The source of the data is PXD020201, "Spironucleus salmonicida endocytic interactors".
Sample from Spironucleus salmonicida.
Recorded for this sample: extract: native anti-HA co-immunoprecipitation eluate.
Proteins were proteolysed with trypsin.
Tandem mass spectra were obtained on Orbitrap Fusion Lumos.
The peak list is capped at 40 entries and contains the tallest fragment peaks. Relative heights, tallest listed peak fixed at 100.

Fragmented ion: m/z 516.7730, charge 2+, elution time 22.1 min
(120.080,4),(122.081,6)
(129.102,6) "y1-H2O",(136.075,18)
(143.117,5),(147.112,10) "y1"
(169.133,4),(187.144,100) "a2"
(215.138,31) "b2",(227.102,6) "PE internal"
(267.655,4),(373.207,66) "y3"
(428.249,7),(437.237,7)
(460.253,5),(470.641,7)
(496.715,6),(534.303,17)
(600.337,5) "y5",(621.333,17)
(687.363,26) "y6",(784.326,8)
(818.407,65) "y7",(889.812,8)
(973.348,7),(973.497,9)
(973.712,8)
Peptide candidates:
* TLMSNLPEK - 0.99
Molecular formula: C44H77N11O15S
Calculated monoisotopic mass: 1031.5321 Da
Precursor neutral mass: 1031.531 Da
Stretches of unproven order: T1-L2, N5-L6, P7-E8